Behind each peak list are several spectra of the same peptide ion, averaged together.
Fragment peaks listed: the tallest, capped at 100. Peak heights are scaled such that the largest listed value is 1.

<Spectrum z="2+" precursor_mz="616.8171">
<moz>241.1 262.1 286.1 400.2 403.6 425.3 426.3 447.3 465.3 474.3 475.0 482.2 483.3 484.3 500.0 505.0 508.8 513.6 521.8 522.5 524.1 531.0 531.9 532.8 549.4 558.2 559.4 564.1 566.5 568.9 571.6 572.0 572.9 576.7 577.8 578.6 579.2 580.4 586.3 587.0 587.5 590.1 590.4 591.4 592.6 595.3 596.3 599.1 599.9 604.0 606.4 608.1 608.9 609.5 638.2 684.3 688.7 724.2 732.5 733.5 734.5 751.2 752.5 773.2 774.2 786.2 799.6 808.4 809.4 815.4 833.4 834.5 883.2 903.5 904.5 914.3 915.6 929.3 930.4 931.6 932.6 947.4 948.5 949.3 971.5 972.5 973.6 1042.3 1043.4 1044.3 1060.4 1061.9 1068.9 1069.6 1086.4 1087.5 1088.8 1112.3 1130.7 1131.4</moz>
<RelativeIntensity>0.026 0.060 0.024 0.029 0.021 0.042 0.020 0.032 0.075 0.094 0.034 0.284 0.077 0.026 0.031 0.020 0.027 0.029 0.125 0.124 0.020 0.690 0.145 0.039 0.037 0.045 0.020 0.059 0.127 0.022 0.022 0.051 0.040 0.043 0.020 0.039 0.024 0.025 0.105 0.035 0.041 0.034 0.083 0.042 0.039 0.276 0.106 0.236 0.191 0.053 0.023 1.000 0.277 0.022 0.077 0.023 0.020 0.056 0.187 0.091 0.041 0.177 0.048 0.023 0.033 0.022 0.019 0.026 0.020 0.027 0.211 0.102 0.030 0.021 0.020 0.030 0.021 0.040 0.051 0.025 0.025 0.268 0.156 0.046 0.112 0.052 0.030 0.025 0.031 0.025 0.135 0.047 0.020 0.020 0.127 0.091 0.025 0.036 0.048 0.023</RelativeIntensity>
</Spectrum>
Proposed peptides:
1. TALNTHIGYDK - near certain, 99%
Modified residues: none; Formula: C54H85N15O18; Share of listed intensity explained: 56%; Bond coverage: 10 of 10; Stretches of unproven order: none
Labelled peaks: 262.1 y2, 425.3 y3, 482.2 y4, 595.3 y5, 732.5 y6, 833.4 y7, 947.4 y8, 474.3 y8++, 1060.4 y9, 531.0 y9++, 566.5 y10++, 286.1 b3, 400.2 b4, 808.4 b8, 971.5 b9, 1086.4 b10, 815.4 y7-H2O, 930.4 y8-NH3, 521.8 y9-H2O++, 608.1 precursor-H2O++, 596.3 y5 isotope, 733.5 y6 isotope, 834.5 y7 isotope, 931.6 y8-NH3 isotope, 948.5 y8 isotope, 972.5 b9 isotope, 1087.5 b10 isotope

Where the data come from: The sample under study is from Escherichia coli. The method of fragmentation was CID. Fragments were measured at unit resolution, so match them within 0.5 m/z.